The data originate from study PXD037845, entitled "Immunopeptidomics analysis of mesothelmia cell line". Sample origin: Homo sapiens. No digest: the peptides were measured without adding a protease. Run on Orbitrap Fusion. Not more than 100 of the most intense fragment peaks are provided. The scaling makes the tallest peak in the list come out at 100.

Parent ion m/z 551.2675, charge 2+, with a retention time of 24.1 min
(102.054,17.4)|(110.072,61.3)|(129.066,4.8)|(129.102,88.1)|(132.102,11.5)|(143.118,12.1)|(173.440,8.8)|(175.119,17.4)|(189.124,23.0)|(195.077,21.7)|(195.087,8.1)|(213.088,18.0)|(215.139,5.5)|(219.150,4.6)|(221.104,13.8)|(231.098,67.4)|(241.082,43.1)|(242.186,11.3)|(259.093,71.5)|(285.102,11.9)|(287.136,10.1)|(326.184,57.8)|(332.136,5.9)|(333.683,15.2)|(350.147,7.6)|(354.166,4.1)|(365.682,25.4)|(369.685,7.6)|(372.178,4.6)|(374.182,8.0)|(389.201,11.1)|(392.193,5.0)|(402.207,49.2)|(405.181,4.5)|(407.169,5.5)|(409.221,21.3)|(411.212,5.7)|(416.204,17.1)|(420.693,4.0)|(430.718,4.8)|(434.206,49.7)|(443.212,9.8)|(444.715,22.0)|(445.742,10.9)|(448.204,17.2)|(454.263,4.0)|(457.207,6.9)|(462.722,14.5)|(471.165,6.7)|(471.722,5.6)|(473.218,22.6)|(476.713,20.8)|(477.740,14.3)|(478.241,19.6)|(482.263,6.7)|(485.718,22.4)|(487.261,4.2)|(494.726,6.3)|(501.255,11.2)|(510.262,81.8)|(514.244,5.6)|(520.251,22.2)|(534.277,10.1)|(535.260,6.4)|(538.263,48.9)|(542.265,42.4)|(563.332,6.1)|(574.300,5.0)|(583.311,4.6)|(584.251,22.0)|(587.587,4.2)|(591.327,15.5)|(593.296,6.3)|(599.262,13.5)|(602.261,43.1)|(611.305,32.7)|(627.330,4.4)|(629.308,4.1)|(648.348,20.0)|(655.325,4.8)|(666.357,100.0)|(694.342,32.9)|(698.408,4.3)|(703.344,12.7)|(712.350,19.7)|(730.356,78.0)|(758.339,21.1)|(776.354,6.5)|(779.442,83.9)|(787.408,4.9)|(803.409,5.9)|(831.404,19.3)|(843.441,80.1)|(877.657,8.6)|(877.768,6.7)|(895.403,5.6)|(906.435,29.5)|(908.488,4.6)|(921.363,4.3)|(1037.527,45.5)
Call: EEIKEM[Oxidation]HGL
Confidence: confident
Molecular formula: C46H76N12O17S; Mass error: +2.9 ppm; Protein match: BolA-like protein 3 (BOLA3, Q53S33); Location: 90-98; Observed mass: 1100.520 Da; Stretches of unproven order: none
Peak annotations: 102.05 (a1) | 110.07 (imm(H)) | 132.10 (y1) | 189.12 (y2) | 195.09 (internal-HG) | 231.10 (a2) | 241.08 (b2-H2O) | 242.19 (internal-IK) | 259.09 (b2) | 285.10 (internal-M[Oxidation]H) | 326.18 (y3) | 333.68 (y6-CH4SO++) | 354.17 (b3-H2O) | 365.68 (y6++) | 372.18 (b3) | 405.18 (internal-KEM[Oxidation]) | 409.22 (y4-CH4SO) | 448.20 (b7-H2O++) | 457.21 (b7++) | 471.17 (internal-EM[Oxidation]HG) | 473.22 (y4) | 476.71 (b8-H2O++) | 477.74 (y8-H2O++) | 482.26 (b4-H2O) | 485.72 (b8++) | 538.26 (y5-CH4SO) | 542.27 (parent-H2O++) | 584.25 (y5-H2O) | 602.26 (y5) | 611.31 (b5-H2O) | 629.31 (b5) | 666.36 (y6-CH4SO) | 712.35 (y6-H2O) | 730.36 (y6) | 758.34 (b6-H2O) | 776.35 (b6) | 779.44 (y7-CH4SO) | 843.44 (y7) | 895.40 (b7-H2O) | 906.44 (b8-CH4SO) | 908.49 (y8-CH4SO)